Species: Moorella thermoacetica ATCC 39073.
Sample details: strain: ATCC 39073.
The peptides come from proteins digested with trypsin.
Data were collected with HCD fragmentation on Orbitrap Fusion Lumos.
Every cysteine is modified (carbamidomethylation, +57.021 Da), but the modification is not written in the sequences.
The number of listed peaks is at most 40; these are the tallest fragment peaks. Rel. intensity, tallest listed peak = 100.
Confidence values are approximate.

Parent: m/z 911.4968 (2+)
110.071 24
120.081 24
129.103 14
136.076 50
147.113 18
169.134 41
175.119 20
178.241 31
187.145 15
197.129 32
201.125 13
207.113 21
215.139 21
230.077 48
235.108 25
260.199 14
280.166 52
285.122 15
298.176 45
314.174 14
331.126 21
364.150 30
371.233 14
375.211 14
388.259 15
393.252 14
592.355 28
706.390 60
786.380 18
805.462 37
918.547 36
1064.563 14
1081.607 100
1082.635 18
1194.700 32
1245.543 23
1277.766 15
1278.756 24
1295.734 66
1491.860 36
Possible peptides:
- DNTPVTIYLVNGFQLK | 90%
Formula: C84H132N20O25; Precursor error: +6.5 ppm; Share of listed intensity explained: 73%; Bonds covered: 12 of 15; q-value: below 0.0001; Taxon: Moorella thermoacetica; Order not shown by the fragments: D1-N2, P4-V5, G12-F13
Fragment assignments:
| m/z | ion |
|---|---|
| 120.081 | immonium F |
| 129.103 | y1-H2O |
| 136.076 | immonium Y |
| 147.113 | y1 |
| 169.134 | internal PV-CO |
| 187.145 | internal TI-CO |
| 197.129 | internal PV |
| 201.125 | internal VT |
| 215.139 | internal TI |
| 230.077 | b2 |
| 260.199 | y2 |
| 280.166 | internal TPV-H2O |
| 298.176 | internal TPV |
| 331.126 | b3 |
| 371.233 | y3-NH3 |
| 388.259 | y3 |
| 592.355 | y5 |
| 706.390 | y6 |
| 805.462 | y7 |
| 918.547 | y8 |
| 1064.563 | y9-NH3 |
| 1081.607 | y9 |
| 1194.700 | y10 |
| 1295.734 | y11 |
| 1491.860 | y13 |